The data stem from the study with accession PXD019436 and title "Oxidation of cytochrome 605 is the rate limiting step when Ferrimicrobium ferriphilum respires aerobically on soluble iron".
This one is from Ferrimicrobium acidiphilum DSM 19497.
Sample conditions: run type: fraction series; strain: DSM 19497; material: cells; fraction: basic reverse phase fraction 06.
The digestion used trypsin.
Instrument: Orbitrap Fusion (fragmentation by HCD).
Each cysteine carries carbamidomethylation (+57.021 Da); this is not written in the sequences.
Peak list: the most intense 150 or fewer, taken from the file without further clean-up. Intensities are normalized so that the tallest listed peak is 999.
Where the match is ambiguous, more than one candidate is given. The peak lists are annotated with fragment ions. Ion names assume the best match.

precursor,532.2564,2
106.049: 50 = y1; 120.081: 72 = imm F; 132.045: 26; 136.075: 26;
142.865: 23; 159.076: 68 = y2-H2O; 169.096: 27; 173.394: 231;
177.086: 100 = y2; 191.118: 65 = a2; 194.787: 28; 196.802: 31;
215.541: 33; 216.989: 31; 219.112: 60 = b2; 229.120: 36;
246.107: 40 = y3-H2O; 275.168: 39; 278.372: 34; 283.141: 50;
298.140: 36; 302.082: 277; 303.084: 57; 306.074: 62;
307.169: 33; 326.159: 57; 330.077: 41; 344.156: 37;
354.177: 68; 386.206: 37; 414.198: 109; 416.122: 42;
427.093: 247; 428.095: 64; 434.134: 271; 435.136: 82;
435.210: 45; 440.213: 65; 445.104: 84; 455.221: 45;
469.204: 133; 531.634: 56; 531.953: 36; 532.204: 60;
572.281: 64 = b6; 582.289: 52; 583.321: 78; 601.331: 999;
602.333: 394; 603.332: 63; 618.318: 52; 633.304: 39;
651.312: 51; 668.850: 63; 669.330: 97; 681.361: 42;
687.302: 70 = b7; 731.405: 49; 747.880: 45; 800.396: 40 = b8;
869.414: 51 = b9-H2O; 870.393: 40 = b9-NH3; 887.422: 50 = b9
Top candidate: FAPNAADISAS (confidence 99%)
Modified residues: none
Chemical formula: C46H70N12O17
Precursor mass error: +0.1 ppm
Share of listed intensity explained: 14%
Source protein: IgGFc-binding protein N-terminal domain-containing protein (FEAC_00790, A0A0D8FYY6)
Organism: Ferrimicrobium acidiphilum
Precursor neutral mass: 1062.498 Da
Specificity: one end was not made by the enzyme
Order not fixed by the main ion series: F1-A2, P3-A6